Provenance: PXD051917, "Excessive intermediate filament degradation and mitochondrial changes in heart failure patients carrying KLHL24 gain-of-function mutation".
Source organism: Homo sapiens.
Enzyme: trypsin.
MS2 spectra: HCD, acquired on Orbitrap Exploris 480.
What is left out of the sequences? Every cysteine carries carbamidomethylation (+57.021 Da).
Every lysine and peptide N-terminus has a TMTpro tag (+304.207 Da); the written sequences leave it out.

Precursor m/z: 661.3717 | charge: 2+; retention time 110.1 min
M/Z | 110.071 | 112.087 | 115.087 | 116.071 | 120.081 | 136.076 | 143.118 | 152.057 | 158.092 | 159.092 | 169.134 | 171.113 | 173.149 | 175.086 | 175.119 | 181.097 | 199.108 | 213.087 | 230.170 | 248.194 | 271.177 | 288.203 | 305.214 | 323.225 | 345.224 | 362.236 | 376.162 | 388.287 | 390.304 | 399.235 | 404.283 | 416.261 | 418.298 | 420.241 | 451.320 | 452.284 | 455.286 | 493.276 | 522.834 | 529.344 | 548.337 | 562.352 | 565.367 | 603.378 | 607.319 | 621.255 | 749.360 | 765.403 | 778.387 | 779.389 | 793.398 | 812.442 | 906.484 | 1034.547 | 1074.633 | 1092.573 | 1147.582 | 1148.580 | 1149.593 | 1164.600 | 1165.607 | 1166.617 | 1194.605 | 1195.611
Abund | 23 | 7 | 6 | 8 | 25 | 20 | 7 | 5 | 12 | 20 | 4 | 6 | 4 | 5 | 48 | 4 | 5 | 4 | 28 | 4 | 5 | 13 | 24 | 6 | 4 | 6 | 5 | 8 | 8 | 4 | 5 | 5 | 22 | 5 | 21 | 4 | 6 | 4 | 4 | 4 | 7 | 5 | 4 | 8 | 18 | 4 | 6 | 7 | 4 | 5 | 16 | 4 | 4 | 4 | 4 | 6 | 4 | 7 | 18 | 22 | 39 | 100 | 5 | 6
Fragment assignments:
| m/z | ion |
|---|---|
| 175.119 | y1 +R |
| 288.203 | y2 +L |
| 345.224 | y3 +G |
| 416.261 | y4 +A |
| 529.344 | y5 +L |
| 362.236 | b1 +G |
| 493.276 | b2 +M |
| 607.319 | b3 +N |
| 793.398 | b4 +W |
| 906.484 | b5 +L |
| 1034.547 | b7 +AG |
| 158.092 | y1-NH3 |
| 271.177 | y2-NH3 |
| 399.235 | y4-NH3 |
| 812.442 | y7-NH3 |
| 765.403 | a4 |
| 112.087 | immonium R-NH3 |
| 159.092 | immonium W |
| 305.214 | intact tag |
Leading candidate: GMNWLAGLR (almost certain, 99%)
PTMs: only the fixed ones
Mass error: -0.7 ppm
Matched intensity: 29%
Cleavages seen: 8 of 8
From protein: tRNA (34-2'-O)-methyltransferase regulator WDR6 (WDR6, Q9NNW5)
Protein positions: 612-620
Precursor neutral mass: 1320.729 Da